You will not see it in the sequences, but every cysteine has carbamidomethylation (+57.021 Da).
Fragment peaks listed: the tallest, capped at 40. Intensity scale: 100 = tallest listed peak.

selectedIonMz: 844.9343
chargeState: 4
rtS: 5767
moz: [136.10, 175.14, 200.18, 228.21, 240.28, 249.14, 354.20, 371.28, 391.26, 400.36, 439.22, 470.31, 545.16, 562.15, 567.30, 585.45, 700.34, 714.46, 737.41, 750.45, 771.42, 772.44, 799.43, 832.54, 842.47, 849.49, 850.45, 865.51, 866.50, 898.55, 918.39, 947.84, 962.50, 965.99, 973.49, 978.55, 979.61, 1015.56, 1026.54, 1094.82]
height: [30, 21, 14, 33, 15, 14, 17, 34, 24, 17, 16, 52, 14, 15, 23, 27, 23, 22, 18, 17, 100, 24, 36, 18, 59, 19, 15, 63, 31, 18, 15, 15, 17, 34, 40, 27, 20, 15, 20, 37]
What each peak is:
- y7, 771.42
- y8, 842.47
- y4, 470.31
- y9, 973.49
- b19-18(2+), 1094.82
- b7 or y15(2+), 799.43
- y3, 371.28
- immonium Y, 136.10
- y5, 585.45
- y7+i, 772.44
- b6, 700.34
- y5-18, 567.30
- y6, 714.46
- y1, 175.14
- b9, 1026.54
- b8, 898.55
- y3-17, 354.20
- b7(2+), 400.36
- b16(2+), 947.84
Possible peptides:
#1 GHYTQLVVQPLGWYHDPLTVVMAGEDVPVR, 90%
Mods: none
Chemical formula: C155H234N40O43S
Monoisotopic mass: 3375.7074 Da
Intensity explained: 57%
Bonds covered: 13 of 29
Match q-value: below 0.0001

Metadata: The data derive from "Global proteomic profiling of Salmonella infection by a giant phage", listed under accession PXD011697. organism=Salmonella phage SPN3US. Sample conditions: material: cells; medium: M9CA medium with glucose. Protease used: trypsin. The mass spectrometer was Orbitrap Fusion Lumos. MS2 resolution: low (0.5 m/z tolerance).